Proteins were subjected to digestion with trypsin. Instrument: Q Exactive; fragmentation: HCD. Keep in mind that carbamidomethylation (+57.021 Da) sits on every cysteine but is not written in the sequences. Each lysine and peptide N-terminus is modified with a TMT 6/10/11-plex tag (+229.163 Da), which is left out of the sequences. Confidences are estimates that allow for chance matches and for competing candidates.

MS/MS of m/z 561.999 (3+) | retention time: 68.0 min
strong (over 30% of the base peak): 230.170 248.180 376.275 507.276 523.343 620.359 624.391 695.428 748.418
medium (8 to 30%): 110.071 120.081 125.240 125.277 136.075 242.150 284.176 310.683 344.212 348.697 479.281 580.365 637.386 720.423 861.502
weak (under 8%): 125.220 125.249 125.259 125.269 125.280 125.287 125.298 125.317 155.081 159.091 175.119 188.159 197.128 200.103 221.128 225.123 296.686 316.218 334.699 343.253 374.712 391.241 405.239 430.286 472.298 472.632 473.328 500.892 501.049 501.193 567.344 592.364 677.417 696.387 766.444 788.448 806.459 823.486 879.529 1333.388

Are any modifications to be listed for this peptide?
No modifications to list.

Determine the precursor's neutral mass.
Mass (neutral) 1682.975 Da, computed as (m/z − 1.00728) × 3.

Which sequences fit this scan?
{"NYLQLQATFK": "99%"}

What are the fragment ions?
376.275 y1, 523.343 y2, 624.391 y3, 695.428 y4, 823.486 y5, 344.212 b1, 507.276 b2, 620.359 b3, 748.418 b4, 861.502 b5, 677.417 y4-H2O, 806.459 y5-NH3, 316.218 a1, 479.281 a2, 592.364 a3, 720.423 a4, 200.103 QA internal, 242.150 LQ internal, 120.081 imm. F, 136.075 imm. Y, 230.170 tag ion